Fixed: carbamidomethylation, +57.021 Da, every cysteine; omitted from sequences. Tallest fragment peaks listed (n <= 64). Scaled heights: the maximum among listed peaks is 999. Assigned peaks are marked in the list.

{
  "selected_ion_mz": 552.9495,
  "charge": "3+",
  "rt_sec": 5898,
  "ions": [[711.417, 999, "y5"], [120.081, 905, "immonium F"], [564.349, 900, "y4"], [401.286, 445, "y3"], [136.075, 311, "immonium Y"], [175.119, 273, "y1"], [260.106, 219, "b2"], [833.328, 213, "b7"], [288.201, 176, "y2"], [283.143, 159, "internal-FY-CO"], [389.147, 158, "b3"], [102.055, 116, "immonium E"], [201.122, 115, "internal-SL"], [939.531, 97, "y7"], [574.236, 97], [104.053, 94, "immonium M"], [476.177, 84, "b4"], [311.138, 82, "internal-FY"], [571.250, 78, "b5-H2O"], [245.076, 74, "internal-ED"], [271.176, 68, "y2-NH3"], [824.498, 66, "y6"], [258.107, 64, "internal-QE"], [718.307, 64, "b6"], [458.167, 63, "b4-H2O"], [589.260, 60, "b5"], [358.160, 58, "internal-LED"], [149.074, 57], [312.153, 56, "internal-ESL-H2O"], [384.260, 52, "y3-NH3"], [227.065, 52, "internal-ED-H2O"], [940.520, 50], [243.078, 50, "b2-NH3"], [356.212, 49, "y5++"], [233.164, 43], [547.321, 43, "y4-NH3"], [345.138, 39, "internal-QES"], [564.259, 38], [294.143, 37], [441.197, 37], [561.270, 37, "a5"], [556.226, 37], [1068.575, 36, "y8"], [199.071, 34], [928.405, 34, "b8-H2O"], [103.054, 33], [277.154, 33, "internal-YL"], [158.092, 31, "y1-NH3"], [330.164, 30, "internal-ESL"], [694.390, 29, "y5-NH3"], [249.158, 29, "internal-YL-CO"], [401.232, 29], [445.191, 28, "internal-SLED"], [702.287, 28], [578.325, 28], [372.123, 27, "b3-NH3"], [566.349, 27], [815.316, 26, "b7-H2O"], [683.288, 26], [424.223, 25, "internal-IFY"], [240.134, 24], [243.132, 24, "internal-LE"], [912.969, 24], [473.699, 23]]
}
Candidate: MQESLEDIFYLLR
ID confidence: 99%
Next best: nothing close
Mods: none
Elemental formula: C75H117N17O23S
Monoisotopic mass: 1655.8229 Da
Error: +2.3 ppm
Bond coverage: 11 of 12
Protein match: PPIase cyclophilin-type domain-containing protein (AXG93_2884s1190, A0A176WNB5)
Position in protein: 159-171

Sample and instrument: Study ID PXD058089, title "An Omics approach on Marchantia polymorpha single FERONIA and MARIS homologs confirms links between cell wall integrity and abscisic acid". Species sampled: Marchantia polymorpha. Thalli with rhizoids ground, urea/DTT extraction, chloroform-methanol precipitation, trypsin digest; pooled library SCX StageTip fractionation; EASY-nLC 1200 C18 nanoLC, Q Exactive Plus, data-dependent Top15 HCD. Sample details: run type: fraction series; material: thallus with rhizoids; pooled conditions: Tak-1, Tak-2, Mpfer-1, Mpmri-1; extract: strong cation exchange fractionation; fraction: SCX fraction 8. The digest was prepared with trypsin. The mass spectrometer used was Q Exactive Plus, with HCD as the fragmentation method.